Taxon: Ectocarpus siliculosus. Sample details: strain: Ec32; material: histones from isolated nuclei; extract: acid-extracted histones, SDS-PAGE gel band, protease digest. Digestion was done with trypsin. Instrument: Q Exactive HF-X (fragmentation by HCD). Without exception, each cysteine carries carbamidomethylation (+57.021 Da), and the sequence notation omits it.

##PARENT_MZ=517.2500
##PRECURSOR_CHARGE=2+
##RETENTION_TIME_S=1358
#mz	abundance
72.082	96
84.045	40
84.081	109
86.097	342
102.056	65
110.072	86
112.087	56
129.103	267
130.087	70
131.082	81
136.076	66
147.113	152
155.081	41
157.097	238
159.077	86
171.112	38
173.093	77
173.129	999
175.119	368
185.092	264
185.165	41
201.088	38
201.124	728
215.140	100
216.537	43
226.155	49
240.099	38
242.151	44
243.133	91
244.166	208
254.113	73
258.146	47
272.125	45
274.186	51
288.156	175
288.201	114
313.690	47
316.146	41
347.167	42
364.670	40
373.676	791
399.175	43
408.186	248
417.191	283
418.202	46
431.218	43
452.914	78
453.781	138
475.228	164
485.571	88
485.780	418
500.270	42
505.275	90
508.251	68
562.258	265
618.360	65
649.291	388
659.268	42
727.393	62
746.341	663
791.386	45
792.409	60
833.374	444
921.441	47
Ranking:
- SLSPSSGAGDR (very strong, 99%)
Chemical formula: C40H68N14O18
Theoretical neutral mass: 1032.4836 Da
Explained intensity: 66%
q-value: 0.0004
Source protein: RRM domain-containing protein (Esi_0005_0014, D8LNL8)
Location: 269-279
Precursor neutral mass: 1032.485 Da
Stretches of unproven order: S1-L2, G9-D10
Matched peaks: y1+ (175.119), y3+ (347.167), y4+ (418.202), y5+ (475.228), y6+ (562.258), y7+ (649.291), y8+ (746.341), y8++ (373.676), y9+ (833.374), y9++ (417.191), b2+ (201.124), b3+ (288.156), y7-H2O++ (316.146), y8-H2O++ (364.670), y9-H2O++ (408.186), a2+ (173.129), int SP-CO (157.097), int SP (185.092), int SPS-H2O (254.113), int SPS (272.125), imm. L/I (86.097), imm. R-NH3 (112.087)